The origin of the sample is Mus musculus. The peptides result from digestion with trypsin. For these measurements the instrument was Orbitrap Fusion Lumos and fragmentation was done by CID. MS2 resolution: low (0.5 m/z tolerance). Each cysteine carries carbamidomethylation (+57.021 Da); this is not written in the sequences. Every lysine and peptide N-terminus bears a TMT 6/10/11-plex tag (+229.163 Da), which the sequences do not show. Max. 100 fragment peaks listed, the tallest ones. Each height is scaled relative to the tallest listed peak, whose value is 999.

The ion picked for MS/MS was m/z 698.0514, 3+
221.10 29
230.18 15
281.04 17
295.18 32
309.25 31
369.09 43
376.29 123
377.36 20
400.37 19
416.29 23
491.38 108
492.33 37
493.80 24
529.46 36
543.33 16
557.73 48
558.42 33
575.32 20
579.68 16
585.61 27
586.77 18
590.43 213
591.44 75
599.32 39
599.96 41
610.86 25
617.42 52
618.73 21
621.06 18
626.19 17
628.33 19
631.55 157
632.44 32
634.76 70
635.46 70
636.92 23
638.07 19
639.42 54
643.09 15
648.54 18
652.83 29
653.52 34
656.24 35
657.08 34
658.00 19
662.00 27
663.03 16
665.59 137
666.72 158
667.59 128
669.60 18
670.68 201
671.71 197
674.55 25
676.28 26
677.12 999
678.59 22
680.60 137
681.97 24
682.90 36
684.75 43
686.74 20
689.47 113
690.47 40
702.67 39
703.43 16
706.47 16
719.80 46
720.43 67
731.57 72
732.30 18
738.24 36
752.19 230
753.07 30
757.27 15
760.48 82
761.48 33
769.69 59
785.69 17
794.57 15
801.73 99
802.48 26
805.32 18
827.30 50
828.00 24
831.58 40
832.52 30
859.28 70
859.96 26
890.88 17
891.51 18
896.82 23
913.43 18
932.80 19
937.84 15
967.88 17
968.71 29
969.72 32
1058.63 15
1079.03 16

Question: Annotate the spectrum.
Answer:
- y1, 376.29
- y1 isotope, 377.36
- y2, 491.38
- y2 isotope, 492.33
- b8 2+, 529.46
- y3, 590.43
- y3 isotope, 591.44
- b10 2+, 631.55
- b4-NH3, 639.42
- b11 2+, 666.72
- y4, 689.47
- y4 isotope, 690.47
- b13 2+, 752.19
- y5, 760.48
- y5 isotope, 761.48
- b14 2+, 801.73
- y6, 831.58

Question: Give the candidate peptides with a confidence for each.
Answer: RAAQLCGAGM[+15.9949]AAVVDK 99%

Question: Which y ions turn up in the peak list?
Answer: y1, y2, y3, y4, y5 and y6.

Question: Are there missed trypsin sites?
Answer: Missed sites: 1, after R1.

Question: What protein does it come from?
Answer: Hexokinase-2 (Hk2, O08528), residues 829 to 844.

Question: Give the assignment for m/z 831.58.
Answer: m/z 831.58 is identified as y6, representing the last 6 residues (AAVVDK), charge 1+.